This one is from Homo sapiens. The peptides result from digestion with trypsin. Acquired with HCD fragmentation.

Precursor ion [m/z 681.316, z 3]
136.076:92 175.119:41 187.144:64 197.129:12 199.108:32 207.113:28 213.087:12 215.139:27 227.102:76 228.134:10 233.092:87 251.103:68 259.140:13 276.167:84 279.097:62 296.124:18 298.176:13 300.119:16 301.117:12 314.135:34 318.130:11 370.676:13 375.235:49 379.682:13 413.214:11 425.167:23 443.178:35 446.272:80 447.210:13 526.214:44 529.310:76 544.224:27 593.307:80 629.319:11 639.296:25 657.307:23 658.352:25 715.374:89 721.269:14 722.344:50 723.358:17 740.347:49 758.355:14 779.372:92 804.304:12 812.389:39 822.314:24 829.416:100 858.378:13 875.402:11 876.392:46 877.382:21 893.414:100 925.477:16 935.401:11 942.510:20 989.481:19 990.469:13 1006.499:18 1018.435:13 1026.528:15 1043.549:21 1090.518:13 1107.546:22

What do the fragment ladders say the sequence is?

The neutral mass of the precursor (m/z 681.316, 3+) is 2040.926 Da.

y series read C-terminus first; origin at water plus a proton (19.018):
y1 175.119: +156.101 = R
y2 276.167: +101.048 = T
y3 375.235: +99.068 = V
y4 446.272: +71.037 = A
y5 593.307: +147.035 = M(+15.99)
y6 722.344: +129.037 = E
y7 779.372: +57.028 = G
y8 893.414: +114.042 = N
y9 1006.499: +113.085 = L/I
y10 1107.546: +101.047 = T
From the last y ion to the intact peptide (MH+): 934.39 = residues left unassigned

b ladder from the N-terminus, baseline proton = 1.007:
b2 279.097: +278.090 = perhaps D + Y, or F + M, or M + M(+15.99) (order unknown)
b? 721.269: +442.172 = residues left unassigned
b? 822.314: +101.045 = T
b? 935.401: +113.087 = L/I

Partial sequence: <278.090><442.172>TLTLNGEM[Oxidation]AVTR. Mass does not tell L from I, so L stands for either.

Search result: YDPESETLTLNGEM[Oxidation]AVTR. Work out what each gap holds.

The gap of 278.090 is YD, calculated 278.090.
The gap of 442.172 is PESE, calculated 442.170.
Total: 2040.931 Da calculated, 2040.926 Da from the precursor.

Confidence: near certain, 99%
Matched peaks:
y_1	175.119
y_2	276.167
y_3	375.235
y_4	446.272
y_5	593.307
y_6	722.344
y_7	779.372
y_8	893.414
y_8++	447.210
y_9	1006.499
y_10	1107.546
b_2	279.097
b_6	721.269
b_7	822.314
b_8	935.401
y_2-NH3	259.140
y_5-CH4SO	529.310
y_6-CH4SO	658.352
y_7-CH4SO	715.374
y_8-CH4SO	829.416
y_8-H2O	875.402
y_8-NH3	876.392
y_9-NH3	989.481
y_10-CH4SO	1043.549
y_10-NH3	1090.518
b_7-H2O	804.304
b_9-H2O	1018.435
a_2	251.103
int(TL-CO)	187.144
int(TL-H2O)	197.129
int(PE-CO)	199.108
int(DP)	213.087
int(TL)	215.139
int(PE)	227.102
int(LN)	228.134
int(PES-H2O)	296.124
int(SET-H2O)	300.119
int(NGE)	301.117
int(PES)	314.135
int(SET)	318.130
int(PESE)	443.178
int(PESET)	544.224
int(PESETL)	657.307
imm. Y	136.076